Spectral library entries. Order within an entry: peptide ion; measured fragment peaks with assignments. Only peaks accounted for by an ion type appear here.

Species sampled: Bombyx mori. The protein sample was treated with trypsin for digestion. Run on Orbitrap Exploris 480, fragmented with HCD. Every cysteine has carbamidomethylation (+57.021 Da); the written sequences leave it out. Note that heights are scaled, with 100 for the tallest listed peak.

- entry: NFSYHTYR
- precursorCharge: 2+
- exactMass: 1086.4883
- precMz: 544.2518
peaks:
[120.081, 62](imm F) [136.076, 17](imm Y) [158.093, 3](y1-NH3) [175.119, 20](y1) [234.124, 92](a2) [239.113, 5](internal-HT) [245.093, 8](b2-NH3) [262.119, 28](b2)
[279.644, 5](y4-H2O 2+) [288.649, 17](y4 2+) [301.130, 6](internal-YH) [321.158, 2](a3) [331.140, 13](b3-H2O) [332.126, 3](b3-NH3) [338.182, 12](y2) [349.152, 7](b3)
[361.176, 2](y5-H2O 2+) [361.669, 2](y5-NH3 2+) [370.180, 5](y5 2+) [388.164, 5](internal-SYH) [402.179, 2](internal-YHT) [404.692, 3](y6-H2O 2+) [413.698, 9](y6 2+) [421.218, 2](y3-H2O)
[422.207, 3](y3-NH3) [439.230, 35](y3) [478.227, 3](y7-H2O 2+) [487.231, 7](y7 2+) [489.213, 5](internal-SYHT) [535.250, 2](precursor-H2O 2+) [535.743, 3](precursor-NH3 2+) [558.283, 6](y4-H2O)
[559.262, 6](y4-NH3) [576.290, 52](y4) [739.354, 41](y5) [808.382, 6](y6-H2O) [809.367, 7](y6-NH3) [826.386, 100](y6)
$$$$
Probability correct: 0.99

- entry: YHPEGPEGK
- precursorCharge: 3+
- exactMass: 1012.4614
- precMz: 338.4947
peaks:
[110.071, 70](imm H) [127.087, 17](internal-GP-CO) [129.102, 90](y1-H2O) [130.087, 29](y1-NH3) [136.076, 73](imm Y) [147.113, 46](y1) [155.082, 10](internal-GP) [186.124, 13](y2-H2O)
[187.108, 9](y2-NH3) [199.109, 18](internal-PE-CO) [204.135, 55](y2) [206.613, 11](y4-H2O 2+) [215.618, 26](y4 2+) [227.103, 19](internal-PE) [235.120, 16](y5-H2O 2+) [266.114, 20](internal-PEG-H2O)
[273.136, 15](a2) [284.126, 19](internal-PEG) [301.129, 100](b2) [315.167, 83](y3-H2O) [333.176, 26](y3) [398.181, 6](b3) [430.222, 15](y4) [487.254, 18](y5)
[527.222, 6](b4) [566.235, 10](b5-H2O) [584.249, 16](b5)
$$$$
Probability correct: 0.99

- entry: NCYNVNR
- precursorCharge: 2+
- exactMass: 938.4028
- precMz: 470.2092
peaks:
[112.087, 7](imm R-NH3) [133.043, 22](imm C(cam)) [136.076, 44](imm Y) [158.092, 15](y1-NH3) [175.119, 38](y1) [247.086, 11](a2) [258.055, 9](b2-NH3) [272.135, 13](y2-NH3)
[275.081, 24](b2) [289.162, 25](y2) [371.206, 5](y3-NH3) [377.184, 4](internal-YNV) [388.231, 30](y3) [438.144, 6](b3) [485.247, 14](y4-NH3) [502.274, 77](y4)
[648.314, 11](y5-NH3) [665.338, 100](y5) [825.362, 14](y6)
$$$$
Probability correct: 0.99

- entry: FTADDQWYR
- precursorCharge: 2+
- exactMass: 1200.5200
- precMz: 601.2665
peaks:
[136.076, 36](imm Y) [158.093, 21](y1-NH3) [159.092, 36](imm W) [175.119, 36](y1) [221.129, 66](a2) [231.113, 34](b2-H2O) [249.124, 20](b2) [302.151, 7](b3-H2O)
[321.157, 5](y2-NH3) [338.184, 12](y2) [430.158, 5](internal-ADDQ) [524.263, 15](y3) [635.293, 7](y4-NH3) [652.322, 37](y4) [767.347, 40](y5) [882.376, 47](y6)
[953.414, 100](y7) [1054.462, 35](y8)
$$$$
Probability correct: 0.99

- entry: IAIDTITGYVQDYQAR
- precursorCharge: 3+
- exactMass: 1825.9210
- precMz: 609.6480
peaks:
[157.134, 27](a2) [175.119, 25](y1) [185.129, 26](b2) [246.155, 11](y2) [374.214, 15](y3) [381.682, 14](y6-H2O 2+) [496.275, 12](b5-H2O) [514.293, 10](b5)
[537.279, 45](y4) [652.306, 57](y5) [762.356, 6](y6-H2O) [763.337, 21](y6-NH3) [767.432, 6](b8-H2O) [780.365, 100](y6) [785.441, 7](b8) [879.432, 31](y7)
[1099.523, 17](y9) [1200.569, 15](y10)
$$$$
Probability correct: 0.99

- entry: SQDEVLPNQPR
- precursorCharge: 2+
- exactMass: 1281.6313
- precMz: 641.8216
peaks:
[158.092, 1](y1-NH3) [175.119, 5](y1) [188.103, 3](a2) [198.087, 3](b2-H2O) [199.071, 5](b2-NH3) [201.124, 2](internal-EV-CO) [212.103, 2](internal-PN) [213.161, 1](internal-VL)
[216.098, 33](b2) [217.081, 2](internal-DE-CO) [226.118, 2](internal-QP) [227.066, 2](internal-DE-H2O) [229.119, 3](internal-EV) [244.093, 6](internal-QD) [245.077, 10](internal-DE) [255.145, 2](y2-NH3)
[272.172, 11](y2) [306.167, 2](y5 2+) [313.114, 4](b3-H2O) [314.098, 7](b3-NH3) [331.125, 20](b3) [340.163, 7](internal-PNQ) [344.146, 11](internal-DEV) [373.137, 2](internal-QDE)
[400.232, 2](y3) [432.172, 5](a4) [442.159, 4](b4-H2O) [443.143, 6](b4-NH3) [453.245, 1](internal-LPNQ) [457.229, 1](internal-DEVL) [460.168, 14](b4) [472.204, 1](internal-QDEV)
[514.279, 2](y4) [531.244, 4](a5) [541.223, 3](b5-H2O) [542.209, 3](b5-NH3) [559.234, 5](b5) [594.301, 6](y5-NH3) [611.327, 100](y5) [724.411, 52](y6)
[823.480, 29](y7) [934.515, 3](y8-H2O) [952.521, 20](y8) [1050.526, 2](y9-NH3) [1067.551, 47](y9) [1178.582, 1](y10-NH3)
$$$$
Probability correct: 0.99